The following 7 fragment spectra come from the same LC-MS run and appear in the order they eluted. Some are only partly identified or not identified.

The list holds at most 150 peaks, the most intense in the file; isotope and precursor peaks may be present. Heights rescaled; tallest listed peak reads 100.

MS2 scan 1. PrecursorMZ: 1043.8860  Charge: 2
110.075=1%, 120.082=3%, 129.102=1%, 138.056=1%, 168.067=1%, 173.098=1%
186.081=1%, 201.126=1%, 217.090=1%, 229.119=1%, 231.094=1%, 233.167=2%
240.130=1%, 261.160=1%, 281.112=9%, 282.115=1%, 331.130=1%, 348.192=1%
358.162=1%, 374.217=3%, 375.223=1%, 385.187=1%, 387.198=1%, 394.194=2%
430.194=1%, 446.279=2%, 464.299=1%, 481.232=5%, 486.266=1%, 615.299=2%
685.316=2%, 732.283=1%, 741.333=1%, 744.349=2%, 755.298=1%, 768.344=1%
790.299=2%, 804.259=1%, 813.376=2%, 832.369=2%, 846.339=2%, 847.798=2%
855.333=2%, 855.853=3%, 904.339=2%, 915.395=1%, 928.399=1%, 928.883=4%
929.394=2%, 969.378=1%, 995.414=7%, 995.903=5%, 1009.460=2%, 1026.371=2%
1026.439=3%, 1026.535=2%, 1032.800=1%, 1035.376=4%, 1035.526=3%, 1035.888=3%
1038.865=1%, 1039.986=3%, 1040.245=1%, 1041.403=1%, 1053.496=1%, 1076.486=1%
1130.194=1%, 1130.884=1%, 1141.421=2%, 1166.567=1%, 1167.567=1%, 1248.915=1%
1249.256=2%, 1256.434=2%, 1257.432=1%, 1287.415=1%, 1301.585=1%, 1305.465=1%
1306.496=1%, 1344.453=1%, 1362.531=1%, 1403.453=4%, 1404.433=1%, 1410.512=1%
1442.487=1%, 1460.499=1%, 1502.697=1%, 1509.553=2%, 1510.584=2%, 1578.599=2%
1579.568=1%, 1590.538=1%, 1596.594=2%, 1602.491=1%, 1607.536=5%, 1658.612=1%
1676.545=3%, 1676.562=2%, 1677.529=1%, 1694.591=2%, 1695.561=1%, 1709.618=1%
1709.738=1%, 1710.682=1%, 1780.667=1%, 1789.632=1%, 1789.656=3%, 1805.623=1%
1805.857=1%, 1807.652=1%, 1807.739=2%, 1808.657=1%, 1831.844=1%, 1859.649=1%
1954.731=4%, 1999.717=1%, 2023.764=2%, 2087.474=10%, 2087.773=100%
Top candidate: EEPKEES[Phospho]DDDM[Oxidation]GFSLFD at M+1
ID confidence: fair, 70%
Other candidates: -
Peak identities: 120.082 -> immonium F | 231.094 -> a2 | 281.112 -> y2 | 282.115 -> y2 iso1 | 394.194 -> y3 | 481.232 -> y4 | 685.316 -> y6 | 832.369 -> y7 | 1041.403 -> b9-98 | 1344.453 -> y11 | 1602.491 -> y13 | 1805.623 -> b15

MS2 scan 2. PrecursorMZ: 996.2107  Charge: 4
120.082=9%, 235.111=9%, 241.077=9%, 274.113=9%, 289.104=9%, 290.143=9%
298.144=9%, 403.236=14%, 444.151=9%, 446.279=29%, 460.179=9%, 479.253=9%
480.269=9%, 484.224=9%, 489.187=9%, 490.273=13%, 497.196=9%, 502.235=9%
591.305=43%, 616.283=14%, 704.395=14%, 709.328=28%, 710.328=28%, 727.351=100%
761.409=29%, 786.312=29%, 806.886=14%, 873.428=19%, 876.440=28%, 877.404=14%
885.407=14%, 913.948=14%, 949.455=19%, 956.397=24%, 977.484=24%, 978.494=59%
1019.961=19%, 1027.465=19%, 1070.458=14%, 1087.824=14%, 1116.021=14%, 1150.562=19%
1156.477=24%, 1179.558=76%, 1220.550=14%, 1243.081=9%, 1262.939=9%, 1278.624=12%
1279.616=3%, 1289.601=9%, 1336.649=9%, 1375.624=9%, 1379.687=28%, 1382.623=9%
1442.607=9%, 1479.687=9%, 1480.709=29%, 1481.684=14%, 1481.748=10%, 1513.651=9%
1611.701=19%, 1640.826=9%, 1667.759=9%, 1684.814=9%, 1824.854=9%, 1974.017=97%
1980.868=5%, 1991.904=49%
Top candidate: M[Oxidation]TPQPGVPAEEC[Carbamidomethyl]GAAVAAESSTGTWTTVW[Oxidation]TDGLTSLDR
ID confidence: speculative, 25%
Other candidates: MTPQP[Oxidation]GVPAEEC[Carbamidomethyl]GAAVAAESSTGTWTTVW[Oxidation]TDGLTSLDR [speculative, 10%]
Peak identities for the first candidate: 290.143 -> y2 | 403.236 -> y3 | 591.305 -> y5 | 704.395 -> y6 | 709.328 -> b7-18 | 727.351 -> b7 | 761.409 -> y7 | 876.440 -> y8 | 877.404 -> b9-18 | 977.484 -> y9 | 1179.558 -> y10 | 1278.624 -> y11 | 1379.687 -> y12 | 1479.687 -> y28(2+) | 1480.709 -> y13 | 1611.701 -> b16 | 1824.854 -> y16

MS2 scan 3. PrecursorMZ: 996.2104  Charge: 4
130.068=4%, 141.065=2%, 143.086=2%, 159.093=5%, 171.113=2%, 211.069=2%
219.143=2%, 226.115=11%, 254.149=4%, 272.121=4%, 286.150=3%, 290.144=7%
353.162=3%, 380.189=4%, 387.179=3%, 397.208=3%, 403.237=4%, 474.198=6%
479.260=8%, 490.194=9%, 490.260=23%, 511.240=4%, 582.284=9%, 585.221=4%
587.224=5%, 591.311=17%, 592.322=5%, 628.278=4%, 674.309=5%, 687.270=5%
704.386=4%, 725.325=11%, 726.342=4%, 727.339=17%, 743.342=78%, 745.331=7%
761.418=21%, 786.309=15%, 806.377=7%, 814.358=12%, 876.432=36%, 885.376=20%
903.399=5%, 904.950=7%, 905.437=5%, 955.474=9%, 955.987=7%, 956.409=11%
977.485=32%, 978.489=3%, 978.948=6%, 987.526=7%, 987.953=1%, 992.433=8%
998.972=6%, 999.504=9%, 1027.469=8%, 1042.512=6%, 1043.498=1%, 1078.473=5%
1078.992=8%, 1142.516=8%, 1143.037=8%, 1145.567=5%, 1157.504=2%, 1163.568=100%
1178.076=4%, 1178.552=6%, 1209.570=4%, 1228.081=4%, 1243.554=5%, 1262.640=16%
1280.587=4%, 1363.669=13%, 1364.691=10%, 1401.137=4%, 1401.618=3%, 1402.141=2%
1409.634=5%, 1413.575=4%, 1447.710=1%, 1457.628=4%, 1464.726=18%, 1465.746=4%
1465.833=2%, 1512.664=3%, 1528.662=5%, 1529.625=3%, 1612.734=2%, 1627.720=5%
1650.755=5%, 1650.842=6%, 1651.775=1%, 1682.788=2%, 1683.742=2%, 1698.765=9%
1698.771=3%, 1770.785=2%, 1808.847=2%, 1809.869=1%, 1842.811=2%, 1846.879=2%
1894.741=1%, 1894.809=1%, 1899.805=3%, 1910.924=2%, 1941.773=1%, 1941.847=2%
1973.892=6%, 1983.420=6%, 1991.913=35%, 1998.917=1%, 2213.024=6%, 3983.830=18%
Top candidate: M[Oxidation]TPQP[Oxidation]GVPAEEC[Carbamidomethyl]GAAVAAESSTGTWTTVWTDGLTSLDR
ID confidence: tentative, 60%
Other candidates: M[Oxidation]TP[Oxidation]QPGVPAEEC[Carbamidomethyl]GAAVAAESSTGTWTTVWTDGLTSLDR [speculative, 5%]
Peak identities for the first candidate: 159.093 -> immonium W | 171.113 -> internal AV | 254.149 -> internal GVP | 290.144 -> y2 | 397.208 -> internal VPAE | 403.237 -> y3 | 474.198 -> b4 | 490.260 -> y4 | 582.284 -> y10(2+) | 591.311 -> y5 | 704.386 -> y6 | 725.325 -> b7-18 | 743.342 -> b7 | 761.418 -> y7 | 876.432 -> y8 | 904.950 -> y16(2+) | 955.474 -> y17(2+) | 977.485 -> y9 | 978.489 -> y9 iso1 | 998.972 -> y18(2+) | 1042.512 -> y19(2+) | 1145.567 -> y10-18 | 1163.568 -> y10 | 1178.076 -> y22(2+) | 1262.640 -> y11 | 1363.669 -> y12 | 1447.710 -> y13-17 | 1457.628 -> b14 | 1464.726 -> y13 | 1528.662 -> b15 | 1627.720 -> b16 | 1650.842 -> y14 | 1698.765 -> b17 | 1808.847 -> y16 | 2213.024 -> y20

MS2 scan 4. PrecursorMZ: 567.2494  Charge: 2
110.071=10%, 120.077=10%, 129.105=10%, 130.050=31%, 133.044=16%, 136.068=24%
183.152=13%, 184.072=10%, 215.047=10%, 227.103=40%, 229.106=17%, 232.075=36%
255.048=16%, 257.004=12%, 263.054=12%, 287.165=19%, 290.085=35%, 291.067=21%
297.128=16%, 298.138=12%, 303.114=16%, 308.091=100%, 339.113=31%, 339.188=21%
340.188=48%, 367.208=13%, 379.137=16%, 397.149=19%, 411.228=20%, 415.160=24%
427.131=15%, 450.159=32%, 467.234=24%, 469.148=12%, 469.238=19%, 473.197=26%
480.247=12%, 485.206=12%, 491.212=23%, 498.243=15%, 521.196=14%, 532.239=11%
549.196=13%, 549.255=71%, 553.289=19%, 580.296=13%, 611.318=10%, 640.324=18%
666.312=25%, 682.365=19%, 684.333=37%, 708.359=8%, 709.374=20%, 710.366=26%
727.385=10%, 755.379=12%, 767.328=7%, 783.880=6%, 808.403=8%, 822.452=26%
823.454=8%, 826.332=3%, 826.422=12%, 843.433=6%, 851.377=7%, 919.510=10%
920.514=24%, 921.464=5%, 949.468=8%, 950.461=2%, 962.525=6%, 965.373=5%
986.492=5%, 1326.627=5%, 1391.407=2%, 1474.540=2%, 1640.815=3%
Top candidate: WSPELAAAC[Carbamidomethyl]E
ID confidence: tentative, 50%
Other candidates: -
Peak identities: 130.050 -> y1-18 | 133.044 -> immonium C(cam) | 290.085 -> y2-18 | 303.114 -> internal AAC[Carbamidomethyl] | 308.091 -> y2 | 340.188 -> internal PEL | 450.159 -> y4 | 521.196 -> y5 | 666.312 -> b6-18 | 684.333 -> b6 | 755.379 -> b7 | 808.403 -> b8-18 | 826.422 -> b8

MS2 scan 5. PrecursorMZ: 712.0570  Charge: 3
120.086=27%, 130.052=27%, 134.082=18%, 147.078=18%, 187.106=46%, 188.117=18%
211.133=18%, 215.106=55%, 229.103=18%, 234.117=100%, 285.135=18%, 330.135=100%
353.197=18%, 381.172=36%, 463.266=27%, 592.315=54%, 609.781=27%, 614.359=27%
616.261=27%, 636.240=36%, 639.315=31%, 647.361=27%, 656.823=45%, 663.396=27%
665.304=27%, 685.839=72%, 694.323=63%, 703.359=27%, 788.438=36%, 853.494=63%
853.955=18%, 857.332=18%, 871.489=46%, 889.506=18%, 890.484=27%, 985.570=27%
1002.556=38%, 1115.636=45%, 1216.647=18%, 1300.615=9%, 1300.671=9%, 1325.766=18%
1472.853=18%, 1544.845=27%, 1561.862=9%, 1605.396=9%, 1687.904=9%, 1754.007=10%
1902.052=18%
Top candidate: DVDVPVVGGHAGITILPLFSQ
ID confidence: good, 90%
Other candidates: -
Mods: none | Cleavage: one end was not made by the enzyme | Order not shown by the fragments: D1-V2, P5-I13, T14-L18, F19-S20
Peak identities: 130.052 -> y1-17 | 147.078 -> y1 | 187.106 -> a2 | 215.106 -> b2 | 330.135 -> b3 | 853.494 -> y17(2+) | 985.570 -> b20-18(2+) | 1216.647 -> b13 | 1754.007 -> b18 | 1902.052 -> y19-18

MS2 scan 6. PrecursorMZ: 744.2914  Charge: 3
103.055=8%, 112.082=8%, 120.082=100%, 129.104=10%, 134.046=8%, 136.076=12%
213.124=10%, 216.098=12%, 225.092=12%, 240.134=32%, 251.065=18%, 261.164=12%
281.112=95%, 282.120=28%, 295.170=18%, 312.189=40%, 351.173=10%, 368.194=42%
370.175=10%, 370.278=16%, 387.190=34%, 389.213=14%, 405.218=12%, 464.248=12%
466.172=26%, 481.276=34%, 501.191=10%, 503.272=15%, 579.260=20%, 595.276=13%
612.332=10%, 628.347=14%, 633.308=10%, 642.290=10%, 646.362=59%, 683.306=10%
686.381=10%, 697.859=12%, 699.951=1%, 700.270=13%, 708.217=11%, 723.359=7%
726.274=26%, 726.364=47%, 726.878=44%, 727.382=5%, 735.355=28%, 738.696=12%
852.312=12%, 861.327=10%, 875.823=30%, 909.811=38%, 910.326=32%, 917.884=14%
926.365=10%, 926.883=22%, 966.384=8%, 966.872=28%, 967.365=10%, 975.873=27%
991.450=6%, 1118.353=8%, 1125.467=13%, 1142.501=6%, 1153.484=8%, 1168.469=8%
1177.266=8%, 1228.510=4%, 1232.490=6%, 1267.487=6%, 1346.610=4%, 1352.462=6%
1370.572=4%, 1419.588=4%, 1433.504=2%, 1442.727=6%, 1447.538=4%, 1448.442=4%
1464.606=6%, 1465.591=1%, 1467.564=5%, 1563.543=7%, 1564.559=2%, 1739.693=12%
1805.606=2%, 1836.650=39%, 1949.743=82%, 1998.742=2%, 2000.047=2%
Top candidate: no reliable match

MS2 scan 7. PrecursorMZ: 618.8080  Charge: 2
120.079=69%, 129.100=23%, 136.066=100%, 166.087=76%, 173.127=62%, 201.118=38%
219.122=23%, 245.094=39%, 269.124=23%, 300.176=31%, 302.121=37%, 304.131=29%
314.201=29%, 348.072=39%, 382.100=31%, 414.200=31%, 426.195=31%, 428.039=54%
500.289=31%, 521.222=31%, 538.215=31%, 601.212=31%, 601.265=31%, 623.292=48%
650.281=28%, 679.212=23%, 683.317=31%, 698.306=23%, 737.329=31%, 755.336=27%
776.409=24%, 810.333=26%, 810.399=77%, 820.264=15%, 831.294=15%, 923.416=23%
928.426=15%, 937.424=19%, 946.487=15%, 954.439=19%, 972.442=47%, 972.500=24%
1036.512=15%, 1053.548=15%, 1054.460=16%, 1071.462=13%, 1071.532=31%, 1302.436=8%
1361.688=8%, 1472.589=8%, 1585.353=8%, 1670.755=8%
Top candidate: TVLWNGPM[Oxidation]GVF
ID confidence: firm, 98%
Other candidates: -
Mods: oxidation on M8 | Cleavage: one end was not made by the enzyme | Order not shown by the fragments: T1-V2, G6-G9
Peak identities: 120.079 -> immonium F | 166.087 -> y1 | 173.127 -> a2 | 269.124 -> internal NGP | 304.131 -> internal M[Oxidation]GV | 500.289 -> b4 | 623.292 -> y6 | 737.329 -> y7 | 923.416 -> y8 | 954.439 -> b9-18 | 972.442 -> b9 | 972.500 -> y9-64 | 1036.512 -> y9 | 1071.532 -> b10

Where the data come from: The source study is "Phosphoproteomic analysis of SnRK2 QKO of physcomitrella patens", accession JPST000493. Experimental condition: organism: Physcomitrella patens. Digestion: trypsin. MS used: TripleTOF 5600.